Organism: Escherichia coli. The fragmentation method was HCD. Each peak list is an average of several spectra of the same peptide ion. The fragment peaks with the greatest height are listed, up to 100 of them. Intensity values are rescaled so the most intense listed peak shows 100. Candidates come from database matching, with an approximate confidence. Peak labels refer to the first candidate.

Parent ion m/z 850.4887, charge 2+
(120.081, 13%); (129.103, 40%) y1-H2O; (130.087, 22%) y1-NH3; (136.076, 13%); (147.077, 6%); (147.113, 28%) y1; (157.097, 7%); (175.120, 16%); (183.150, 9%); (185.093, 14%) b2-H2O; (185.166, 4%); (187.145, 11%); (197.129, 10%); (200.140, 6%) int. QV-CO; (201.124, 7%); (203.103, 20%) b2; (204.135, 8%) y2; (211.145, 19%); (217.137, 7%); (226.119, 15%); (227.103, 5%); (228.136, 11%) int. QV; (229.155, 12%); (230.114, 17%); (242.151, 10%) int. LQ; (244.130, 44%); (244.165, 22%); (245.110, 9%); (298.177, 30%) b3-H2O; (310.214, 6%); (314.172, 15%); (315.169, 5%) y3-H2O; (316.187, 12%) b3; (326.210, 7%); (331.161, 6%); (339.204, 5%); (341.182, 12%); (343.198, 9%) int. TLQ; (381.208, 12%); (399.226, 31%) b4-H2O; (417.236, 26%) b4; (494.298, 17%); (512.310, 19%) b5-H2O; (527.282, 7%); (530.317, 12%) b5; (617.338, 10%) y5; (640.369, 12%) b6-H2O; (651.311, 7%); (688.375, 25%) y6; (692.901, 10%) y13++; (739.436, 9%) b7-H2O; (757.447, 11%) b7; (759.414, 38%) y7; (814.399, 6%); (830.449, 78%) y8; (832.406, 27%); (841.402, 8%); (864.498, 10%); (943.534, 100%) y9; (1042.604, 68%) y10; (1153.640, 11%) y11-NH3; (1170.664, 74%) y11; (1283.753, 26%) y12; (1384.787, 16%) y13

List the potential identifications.
TTLTLQVIAAAQREGK
Posterior probability: 99%
Competing matches: n/a

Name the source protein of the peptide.
Protein RecA (recA, P0A7G6), residues 74 to 89.